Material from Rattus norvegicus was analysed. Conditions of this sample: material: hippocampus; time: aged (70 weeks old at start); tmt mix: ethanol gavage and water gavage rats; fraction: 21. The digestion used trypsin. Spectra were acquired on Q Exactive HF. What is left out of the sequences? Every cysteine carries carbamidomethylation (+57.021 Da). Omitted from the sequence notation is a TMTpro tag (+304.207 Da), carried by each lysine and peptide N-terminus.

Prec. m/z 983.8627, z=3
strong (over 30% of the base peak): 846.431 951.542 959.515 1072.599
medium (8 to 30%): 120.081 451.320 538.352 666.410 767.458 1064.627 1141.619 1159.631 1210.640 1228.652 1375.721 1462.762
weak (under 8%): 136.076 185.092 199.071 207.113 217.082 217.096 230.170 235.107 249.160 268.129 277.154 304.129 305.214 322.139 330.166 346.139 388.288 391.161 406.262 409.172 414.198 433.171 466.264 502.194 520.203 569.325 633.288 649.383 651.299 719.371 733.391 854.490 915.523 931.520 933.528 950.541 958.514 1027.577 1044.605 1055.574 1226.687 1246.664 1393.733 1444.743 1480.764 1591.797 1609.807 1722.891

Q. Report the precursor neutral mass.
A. It is 2948.566 Da, since (m/z − 1.00728) × 3 gives that value.

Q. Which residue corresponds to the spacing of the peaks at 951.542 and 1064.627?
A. The spacing of 113.085 matches leucine or isoleucine (L/I), whose residue mass is 113.084.

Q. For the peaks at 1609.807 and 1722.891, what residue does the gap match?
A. For a gap of 113.084, the match is leucine or isoleucine (L/I), with residue mass 113.084.

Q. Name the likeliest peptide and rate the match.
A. TYYNLISSFSELYLPSTQSK [high, 99%]

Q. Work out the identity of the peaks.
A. 120.08 Imm-F; 136.08 Imm-Y; 185.09 internal PS; 199.07 internal SE-H2O; 207.11 internal SF-CO; 217.08 internal SE; 217.10 internal SF-H2O; 235.11 internal SF; 249.16 internal LY-CO; 277.15 internal LY; 304.13 internal SSF-H2O; 305.21 intact tag; 322.14 internal SSF; 330.17 internal SEL; 406.26 b1; 409.17 internal SSFS; 414.20 internal PSTQ; 451.32 y1; 538.35 y2; 569.33 b2; 649.38 y3-NH3; 666.41 y3; 767.46 y4; 846.43 b4; 854.49 y5; 931.52 a5; 933.53 y6-H2O; 951.54 y6; 959.52 b5; 1044.61 a6; 1055.57 b6-NH3; 1064.63 y7; 1072.60 b6; 1141.62 b7-H2O; 1159.63 b7; 1228.65 b8-H2O; 1246.66 b8; 1375.72 b9-H2O; 1393.73 b9; 1462.76 b10-H2O; 1480.76 b10; 1591.80 b11-H2O; 1609.81 b11; 1722.89 b12

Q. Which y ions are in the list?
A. y1, y2, y3, y4, y5, y6 and y7.

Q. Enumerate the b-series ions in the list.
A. b1, b2, b4, b5, b6, b7, b8, b9, b10, b11 and b12.

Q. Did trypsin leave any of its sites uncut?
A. Count: 0.

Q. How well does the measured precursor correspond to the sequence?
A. The expected m/z is 983.8629, making the error -0.2 ppm.